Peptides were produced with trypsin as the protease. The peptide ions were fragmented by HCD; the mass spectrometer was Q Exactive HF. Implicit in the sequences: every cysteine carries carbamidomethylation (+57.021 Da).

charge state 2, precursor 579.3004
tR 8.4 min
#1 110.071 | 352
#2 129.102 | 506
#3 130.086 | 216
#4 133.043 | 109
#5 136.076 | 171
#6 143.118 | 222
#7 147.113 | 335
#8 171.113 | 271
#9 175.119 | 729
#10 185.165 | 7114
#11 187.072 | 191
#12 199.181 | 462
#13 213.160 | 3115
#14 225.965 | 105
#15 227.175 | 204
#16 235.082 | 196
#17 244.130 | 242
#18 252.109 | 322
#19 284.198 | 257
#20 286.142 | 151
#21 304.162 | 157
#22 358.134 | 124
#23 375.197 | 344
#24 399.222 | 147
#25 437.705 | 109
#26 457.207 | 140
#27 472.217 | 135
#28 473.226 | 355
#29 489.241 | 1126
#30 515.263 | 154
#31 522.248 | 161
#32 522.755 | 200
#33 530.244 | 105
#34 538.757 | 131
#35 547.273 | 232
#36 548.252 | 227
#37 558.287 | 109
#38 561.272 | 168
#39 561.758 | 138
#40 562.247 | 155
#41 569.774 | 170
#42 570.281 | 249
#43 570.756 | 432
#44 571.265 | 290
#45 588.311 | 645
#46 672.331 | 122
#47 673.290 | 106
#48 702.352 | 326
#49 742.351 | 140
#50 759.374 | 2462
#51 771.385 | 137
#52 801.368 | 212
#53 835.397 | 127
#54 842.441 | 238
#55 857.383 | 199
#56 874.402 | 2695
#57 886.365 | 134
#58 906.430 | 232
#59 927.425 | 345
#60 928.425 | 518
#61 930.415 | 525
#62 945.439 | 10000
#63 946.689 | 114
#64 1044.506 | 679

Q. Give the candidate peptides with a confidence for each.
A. LVADGNVNAER 99%

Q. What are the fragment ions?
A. 945.439 = y9; 185.165 = a2; 213.160 = b2; 874.402 = y8; 759.374 = y7; 489.241 = y4; 175.119 = y1; 1044.506 = y10; 588.311 = y5; 473.226 = y9^2; 927.425 = y9-H2O; 375.197 = y3; 702.352 = y6; 171.113 = internal-VA; 284.198 = b3; 143.118 = internal-VA-CO; 522.755 = y10^2; 187.072 = internal-AD; 304.162 = y2; 286.142 = y5-NH3^2; 399.222 = b4; 742.351 = y7-NH3; 472.217 = y4-NH3; 358.134 = internal-ADGN; 437.705 = y8^2

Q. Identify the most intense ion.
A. The annotation at m/z 945.439 is y9, which stands for the last 9 residues (ADGNVNAER), charge 1+.

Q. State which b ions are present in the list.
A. b2, b3 and b4.